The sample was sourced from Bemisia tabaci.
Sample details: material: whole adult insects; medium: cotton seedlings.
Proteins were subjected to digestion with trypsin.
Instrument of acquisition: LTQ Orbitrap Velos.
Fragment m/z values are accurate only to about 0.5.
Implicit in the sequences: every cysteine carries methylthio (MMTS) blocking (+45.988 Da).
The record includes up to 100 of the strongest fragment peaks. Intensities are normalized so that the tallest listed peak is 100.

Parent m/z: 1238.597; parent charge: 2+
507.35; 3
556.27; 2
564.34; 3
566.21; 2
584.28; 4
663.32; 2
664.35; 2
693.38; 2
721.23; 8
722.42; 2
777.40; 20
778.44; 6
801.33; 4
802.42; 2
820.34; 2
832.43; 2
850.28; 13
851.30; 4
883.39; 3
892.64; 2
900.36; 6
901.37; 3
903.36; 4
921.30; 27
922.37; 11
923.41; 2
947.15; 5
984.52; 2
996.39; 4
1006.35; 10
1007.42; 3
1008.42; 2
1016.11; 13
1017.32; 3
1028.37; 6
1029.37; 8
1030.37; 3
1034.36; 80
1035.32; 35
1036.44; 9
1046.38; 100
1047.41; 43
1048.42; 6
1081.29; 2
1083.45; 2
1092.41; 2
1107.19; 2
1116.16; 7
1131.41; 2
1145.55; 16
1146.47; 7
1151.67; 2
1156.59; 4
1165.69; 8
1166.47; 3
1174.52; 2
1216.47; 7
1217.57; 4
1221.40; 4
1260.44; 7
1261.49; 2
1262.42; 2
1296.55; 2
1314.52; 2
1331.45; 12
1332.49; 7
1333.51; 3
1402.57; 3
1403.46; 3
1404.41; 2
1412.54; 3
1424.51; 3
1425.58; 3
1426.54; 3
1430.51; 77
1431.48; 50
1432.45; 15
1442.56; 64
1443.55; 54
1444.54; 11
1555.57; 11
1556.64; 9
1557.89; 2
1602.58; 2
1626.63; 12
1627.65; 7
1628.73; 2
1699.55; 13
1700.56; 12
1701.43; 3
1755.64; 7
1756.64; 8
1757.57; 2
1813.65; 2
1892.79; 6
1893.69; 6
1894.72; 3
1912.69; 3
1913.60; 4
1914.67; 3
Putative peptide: SVEMHHEALPEAVPGDNVGFNVK - 99%
Modifications: none | Formula: C108H166N30O35S | Calculated monoisotopic mass: 2475.1853 Da | Matched intensity: 82% | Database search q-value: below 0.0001 | Source protein: Elongation factor 1-alpha (BEMITA_LOCUS5462, A0A9P0F055) | Position in protein: 291-313 | Organism: Bemisia tabaci | Residues the ladder does not order: S1-H5, P14-D16, F20-V22
Peak labels: 507.35 (y4), 663.32 (y6), 777.40 (y7), 1046.38 (y10), 1145.55 (y11), 1216.47 (y12), 1442.56 (y14), 1555.57 (y15), 1626.63 (y16), 1755.64 (y17), 1892.79 (y18), 584.28 (b5), 721.23 (b6), 850.28 (b7), 921.30 (b8), 1034.36 (b9), 1131.41 (b10), 1260.44 (b11), 1331.45 (b12), 1430.51 (b13), 1699.55 (b16), 1813.65 (b17), 1912.69 (b18), 1165.69 (b22²⁺), 1028.37 (y10-H2O), 1029.37 (y10-NH3), 1424.51 (y14-H2O), 1425.58 (y14-NH3), 903.36 (b8-H2O), 1412.54 (b13-H2O), 1006.35 (a9), 1402.57 (a13), 722.42 (b6 iso1), 851.30 (b7 iso1), 922.37 (b8 iso1), 1030.37 (y10-NH3 iso1), 1035.32 (b9 iso1), 1047.41 (y10 iso1), 1146.47 (y11 iso1), 1217.57 (y12 iso1), 1261.49 (b11 iso1), 1332.49 (b12 iso1), 1426.54 (y14-NH3 iso1), 1431.48 (b13 iso1), 1443.55 (y14 iso1), 1556.64 (y15 iso1), 1627.65 (y16 iso1), 1700.56 (b16 iso1), 1756.64 (y17 iso1), 1893.69 (y18 iso1)